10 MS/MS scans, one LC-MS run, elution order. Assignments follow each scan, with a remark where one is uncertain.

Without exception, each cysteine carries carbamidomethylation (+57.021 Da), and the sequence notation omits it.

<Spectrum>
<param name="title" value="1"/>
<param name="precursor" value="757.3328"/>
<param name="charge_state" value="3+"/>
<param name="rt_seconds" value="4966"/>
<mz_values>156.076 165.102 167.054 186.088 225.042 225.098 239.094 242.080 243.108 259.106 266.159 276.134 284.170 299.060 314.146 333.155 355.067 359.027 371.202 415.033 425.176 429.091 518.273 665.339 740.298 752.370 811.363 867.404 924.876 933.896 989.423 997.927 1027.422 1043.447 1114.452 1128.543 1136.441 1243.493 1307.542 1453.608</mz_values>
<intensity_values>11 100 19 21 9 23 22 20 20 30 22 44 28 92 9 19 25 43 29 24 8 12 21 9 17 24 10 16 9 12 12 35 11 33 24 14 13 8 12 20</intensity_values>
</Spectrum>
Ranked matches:
1) FQGANAEVFGISCDSFFSHK with a sodium ion in place of a proton (+21.982 Da) (unlocalised), probability 90%
From protein: Peroxiredoxin (bcp2, A0A0K2GIB3)
Peak labels: 243.108 = int. GAN | 259.106 = b2-NH3 | 266.159 = y2-H2O | 276.134 = b2 | 284.170 = y2 | 314.146 = int. GANA | 333.155 = b3 | 371.202 = y3 | 518.273 = y4 | 665.339 = y5 | 740.298 = b7 | 752.370 = y6 | 867.404 = y7 | 933.896 = y16++ | 989.423 = y18-NH3++ | 997.927 = y18++ | 1027.422 = y8 | 1043.447 = b10 | 1114.452 = y9

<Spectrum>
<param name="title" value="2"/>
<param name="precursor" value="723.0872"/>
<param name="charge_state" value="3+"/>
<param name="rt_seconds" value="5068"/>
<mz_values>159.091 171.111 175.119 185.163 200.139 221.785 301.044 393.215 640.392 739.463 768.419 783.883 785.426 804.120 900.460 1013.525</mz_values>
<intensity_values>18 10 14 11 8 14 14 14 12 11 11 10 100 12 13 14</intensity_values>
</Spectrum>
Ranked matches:
1) VLKADIVSLTLLDPGTNQLR selected as M+1, probability 90%
Modifications: none; Matched intensity: 69%; Bonds covered: 6 of 19; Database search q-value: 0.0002; From protein: Sigma-54 dependent transcriptional regulator (NITMOv2_0015, A0A0K2G6I8)
Peak labels: 175.119 = y1 | 185.163 = a2 | 200.139 = int. KA | 393.215 = y7++ | 640.392 = b6 | 739.463 = b7 | 785.426 = y7 | 900.460 = y8 | 1013.525 = y9

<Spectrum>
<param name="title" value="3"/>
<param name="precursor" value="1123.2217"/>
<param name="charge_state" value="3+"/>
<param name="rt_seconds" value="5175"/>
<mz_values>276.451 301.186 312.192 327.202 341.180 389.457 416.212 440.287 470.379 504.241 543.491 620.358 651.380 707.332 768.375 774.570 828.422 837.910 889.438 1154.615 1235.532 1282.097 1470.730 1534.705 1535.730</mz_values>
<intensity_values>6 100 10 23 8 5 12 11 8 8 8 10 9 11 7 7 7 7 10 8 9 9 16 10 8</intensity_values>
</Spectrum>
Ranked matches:
1) LPTKPNPSGVYIMFEGTPYAHLM[Oxidation]VYQDPGK selected as M+1, probability 65%
2) LPTKPNPSGVYIM[Oxidation]FEGTPYAHLMVYQDPGK selected as M+1, probability 20%
These differ only in where the modification sits.
From protein: Lipoprotein (NITMOv2_1899, A0A0K2GBS1)
Peak labels, assuming the first: 301.186 = y3 | 312.192 = b3 | 327.202 = int. PTK | 341.180 = int. PSGV | 416.212 = y4 | 440.287 = b4 | 504.241 = int. PSGVY | 651.380 = b6 | 707.332 = y6 | 889.438 = y8-CH4SO | 1154.615 = b11 | 1470.730 = y13-CH4SO

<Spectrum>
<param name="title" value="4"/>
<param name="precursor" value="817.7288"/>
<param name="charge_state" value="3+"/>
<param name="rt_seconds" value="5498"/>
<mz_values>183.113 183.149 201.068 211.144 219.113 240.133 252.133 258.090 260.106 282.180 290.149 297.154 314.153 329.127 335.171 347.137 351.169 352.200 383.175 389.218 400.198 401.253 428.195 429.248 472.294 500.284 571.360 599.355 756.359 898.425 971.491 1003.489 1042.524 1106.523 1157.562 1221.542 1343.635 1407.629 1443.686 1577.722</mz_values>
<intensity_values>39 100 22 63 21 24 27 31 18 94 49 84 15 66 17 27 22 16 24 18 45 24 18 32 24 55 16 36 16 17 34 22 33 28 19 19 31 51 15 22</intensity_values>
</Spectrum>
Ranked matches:
1) AGMSVPIAFAVWDGANIERN[Deamidated]GM[Oxidation]K, probability 85%
2) anything else, probability 15%
Modifications: deamidation on N20 and oxidation on M22; Mass error: -3.1 ppm; Matched intensity: 52%; Bonds covered: 9 of 22; From protein: Putative Nitrite oxidoreductase, membrane subunit (NITMOv2_3624, A0A0K2GGE5)
Peak labels: 260.106 = b3 | 282.180 = int. PIA | 290.149 = int. AFA | 329.127 = b4-H2O | 347.137 = b4 | 351.169 = y3 | 389.218 = int. AFAV | 428.195 = b5-H2O | 429.248 = int. PIAF | 500.284 = int. PIAFA | 599.355 = int. PIAFAV | 898.425 = y16++ | 971.491 = y18-CH4SO++ | 1003.489 = y18++ | 1042.524 = y10-CH4SO | 1106.523 = y10 | 1221.542 = y11 | 1343.635 = y12-CH4SO | 1407.629 = y12 | 1577.722 = y14

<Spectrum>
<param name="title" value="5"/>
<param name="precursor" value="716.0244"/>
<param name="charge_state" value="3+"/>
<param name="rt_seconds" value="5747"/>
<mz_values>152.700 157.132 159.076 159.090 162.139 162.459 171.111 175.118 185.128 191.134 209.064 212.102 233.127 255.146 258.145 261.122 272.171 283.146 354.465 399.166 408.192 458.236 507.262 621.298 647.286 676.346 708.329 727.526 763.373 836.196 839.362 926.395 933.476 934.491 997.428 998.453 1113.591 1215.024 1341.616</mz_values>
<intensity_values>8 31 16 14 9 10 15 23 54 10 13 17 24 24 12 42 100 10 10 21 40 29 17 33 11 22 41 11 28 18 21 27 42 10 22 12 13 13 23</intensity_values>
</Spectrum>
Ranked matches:
1) LAIPYFVTGSVASMSYGEPR selected as M+1, probability 99%
Modifications: none; Matched intensity: 67%; Bonds covered: 10 of 19; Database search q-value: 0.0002; From protein: Nucleotidyltransferase (NITMOv2_2600, A0A0K2GDI5)
Peak labels: 157.132 = a2 | 159.076 = int. TG | 171.111 = int. VA | 175.118 = y1 | 185.128 = b2 | 233.127 = int. PY-CO | 255.146 = y2-NH3 | 258.145 = int. VTG | 261.122 = int. PY | 272.171 = y2 | 408.192 = int. PYF | 458.236 = y4 | 507.262 = int. PYFV | 621.298 = y5 | 708.329 = y6 | 839.362 = y7 | 926.395 = y8 | 997.428 = y9 | 1341.616 = y13

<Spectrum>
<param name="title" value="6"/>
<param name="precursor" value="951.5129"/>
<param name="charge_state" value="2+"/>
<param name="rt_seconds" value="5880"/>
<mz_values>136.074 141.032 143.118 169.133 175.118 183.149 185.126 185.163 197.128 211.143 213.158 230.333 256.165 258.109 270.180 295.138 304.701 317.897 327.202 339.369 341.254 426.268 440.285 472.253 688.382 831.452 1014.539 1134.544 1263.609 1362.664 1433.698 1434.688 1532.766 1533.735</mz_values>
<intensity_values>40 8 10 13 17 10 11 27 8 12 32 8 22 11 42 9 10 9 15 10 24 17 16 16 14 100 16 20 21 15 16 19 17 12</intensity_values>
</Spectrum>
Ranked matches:
1) LVGVVAVESTDPLAFMPR selected as M+1, probability 99%
Modifications: none; Matched intensity: 55%; Bonds covered: 8 of 17; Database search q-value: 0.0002; From protein: Putative phytochrome sensor protein (NITMOv2_0464, A0A0K2G7K2)
Peak labels: 175.118 = y1 | 183.149 = int. PL-CO | 185.126 = int. LA | 185.163 = a2 | 211.143 = int. PL | 213.158 = b2 | 256.165 = int. VGV | 270.180 = b3 | 327.202 = int. GVVA | 831.452 = y7 | 1134.544 = y10 | 1362.664 = y12 | 1433.698 = y13 | 1532.766 = y14

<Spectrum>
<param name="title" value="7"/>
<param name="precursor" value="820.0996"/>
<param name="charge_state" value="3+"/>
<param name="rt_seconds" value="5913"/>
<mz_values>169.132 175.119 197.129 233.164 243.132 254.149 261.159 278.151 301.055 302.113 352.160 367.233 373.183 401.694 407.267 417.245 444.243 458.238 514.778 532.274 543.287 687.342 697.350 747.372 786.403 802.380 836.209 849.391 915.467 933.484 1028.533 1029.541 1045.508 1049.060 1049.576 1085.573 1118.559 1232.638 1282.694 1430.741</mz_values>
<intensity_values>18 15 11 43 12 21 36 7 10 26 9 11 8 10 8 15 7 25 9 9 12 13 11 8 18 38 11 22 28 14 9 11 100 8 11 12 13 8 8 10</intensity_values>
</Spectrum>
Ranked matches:
1) DVHHALEILGLTLPVTSEDLER selected as M+1, probability 90%
Modifications: none; Matched intensity: 54%; Bonds covered: 10 of 21; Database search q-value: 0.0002; From protein: HEPN domain-containing protein (NITMOv2_1730, A0A0K2GB27)
Peak labels: 169.132 = int. PV-CO | 175.119 = y1 | 197.129 = int. PV | 243.132 = int. LE | 352.160 = b3 | 401.694 = b7++ | 417.245 = y3 | 458.238 = b8++ | 514.778 = b9++ | 532.274 = y4 | 543.287 = b10++ | 802.380 = b7 | 849.391 = y7 | 915.467 = b8 | 1028.533 = b9 | 1029.541 = b9 iso1 | 1045.508 = y9 | 1085.573 = b10

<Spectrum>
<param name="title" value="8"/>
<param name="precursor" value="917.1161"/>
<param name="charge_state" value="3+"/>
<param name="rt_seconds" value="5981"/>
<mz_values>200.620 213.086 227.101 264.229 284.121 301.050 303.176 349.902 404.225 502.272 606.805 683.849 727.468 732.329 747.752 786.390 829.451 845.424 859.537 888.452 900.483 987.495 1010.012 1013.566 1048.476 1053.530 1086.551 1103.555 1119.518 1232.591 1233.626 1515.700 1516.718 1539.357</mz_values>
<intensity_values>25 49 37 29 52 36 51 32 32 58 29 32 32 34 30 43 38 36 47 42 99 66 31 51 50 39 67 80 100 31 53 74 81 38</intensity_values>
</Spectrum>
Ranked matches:
1) MRSEDLLAAVFPDAIACQENLTGAR selected as M+1, probability 90%
Modifications: only the fixed ones; Matched intensity: 50%; Bonds covered: 11 of 24; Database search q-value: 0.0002; From protein: Putative ATP-dependent DNA helicase Lhr (NITMOv2_1042, A0A0K2G950)
Peak labels: 213.086 = int. PD | 284.121 = int. PDA | 303.176 = y3 | 404.225 = y4 | 732.329 = b6 | 845.424 = b7 | 888.452 = y8 | 987.495 = b9 | 1048.476 = y9 | 1086.551 = b10 | 1119.518 = y10 | 1232.591 = y11 | 1233.626 = b11 | 1515.700 = y14 | 1516.718 = b14

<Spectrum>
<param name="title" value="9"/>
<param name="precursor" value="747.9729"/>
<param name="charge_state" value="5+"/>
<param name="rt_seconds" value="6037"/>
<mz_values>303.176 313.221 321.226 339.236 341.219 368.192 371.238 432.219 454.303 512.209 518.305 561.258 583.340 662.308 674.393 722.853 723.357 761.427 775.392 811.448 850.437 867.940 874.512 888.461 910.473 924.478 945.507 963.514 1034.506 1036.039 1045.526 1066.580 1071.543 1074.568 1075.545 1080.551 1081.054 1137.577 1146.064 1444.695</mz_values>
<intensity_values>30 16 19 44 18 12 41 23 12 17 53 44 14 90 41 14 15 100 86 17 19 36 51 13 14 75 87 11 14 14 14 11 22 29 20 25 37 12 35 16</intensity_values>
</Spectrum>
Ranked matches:
1) KPIPGQNDLFETVTHGLPGSAMPSWEGILTEEQR selected as M+1, probability 90%
Modifications: none; Matched intensity: 61%; Bonds covered: 14 of 33; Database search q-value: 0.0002; From protein: Putative Nitrite oxidoreductase, cytochrome c containing membrane subunit (NITMOv2_3640, A0A0K2GHE3)
Peak labels: 303.176 = y2 | 321.226 = b3-H2O | 339.236 = b3 | 432.219 = y3 | 512.209 = int. PGQND | 561.258 = y4 | 662.308 = y5 | 722.853 = y12++ | 723.357 = y12++ iso1 | 775.392 = y6 | 850.437 = b8 | 867.940 = b16++ | 888.461 = y7 | 924.478 = b17++ | 945.507 = y8 | 963.514 = b9 | 1036.039 = b20-H2O++ | 1071.543 = b21-H2O++ | 1080.551 = b21++ | 1081.054 = b21++ iso1 | 1146.064 = b22++ | 1444.695 = y12

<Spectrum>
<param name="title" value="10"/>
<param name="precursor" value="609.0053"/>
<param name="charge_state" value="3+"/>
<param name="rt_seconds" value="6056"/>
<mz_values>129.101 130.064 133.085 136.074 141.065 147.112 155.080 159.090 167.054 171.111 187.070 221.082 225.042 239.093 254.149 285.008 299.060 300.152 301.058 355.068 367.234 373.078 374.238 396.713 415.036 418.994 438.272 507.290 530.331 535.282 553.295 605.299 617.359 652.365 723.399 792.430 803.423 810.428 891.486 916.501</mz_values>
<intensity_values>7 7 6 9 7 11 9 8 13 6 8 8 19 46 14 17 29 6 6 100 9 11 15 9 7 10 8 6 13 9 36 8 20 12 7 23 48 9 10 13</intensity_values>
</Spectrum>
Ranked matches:
1) PGVLADVASVLGESGVNIK, probability 99%
Modifications: none; Mass error: -2.9 ppm; Matched intensity: 47%; Bonds covered: 14 of 18; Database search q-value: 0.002; From protein: ACT domain-containing protein (NITMOv2_2302, A0A0K2GCP3)
Peak labels: 129.101 = y1-H2O | 147.112 = y1 | 155.080 = b2 | 171.111 = int. VA | 187.070 = int. AD | 254.149 = b3 | 300.152 = int. LAD | 367.234 = b4 | 374.238 = y3 | 438.272 = b5 | 530.331 = y5 | 535.282 = b6-H2O | 553.295 = b6 | 617.359 = y6 | 652.365 = b7 | 723.399 = b8 | 792.430 = b9-H2O | 803.423 = y8 | 810.428 = b9 | 891.486 = b10-H2O | 916.501 = y9

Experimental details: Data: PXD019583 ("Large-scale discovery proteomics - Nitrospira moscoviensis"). The specimen is from Nitrospira moscoviensis. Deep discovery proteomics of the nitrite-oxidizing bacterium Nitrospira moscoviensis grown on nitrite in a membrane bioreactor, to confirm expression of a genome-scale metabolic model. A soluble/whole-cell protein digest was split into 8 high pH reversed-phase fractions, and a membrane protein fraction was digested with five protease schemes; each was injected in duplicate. Recorded for this sample: run type: fraction series; strain: M-1; genome: NZ_CP011801.1; material: cells; medium: NOB mineral salts medium with nitrite; setting: membrane bioreactor, steady state; extract: soluble protein fraction, high pH reversed-phase fractionated; fraction: high pH fraction 7. For digestion, trypsin was used. The mass spectrometer was Q Exactive.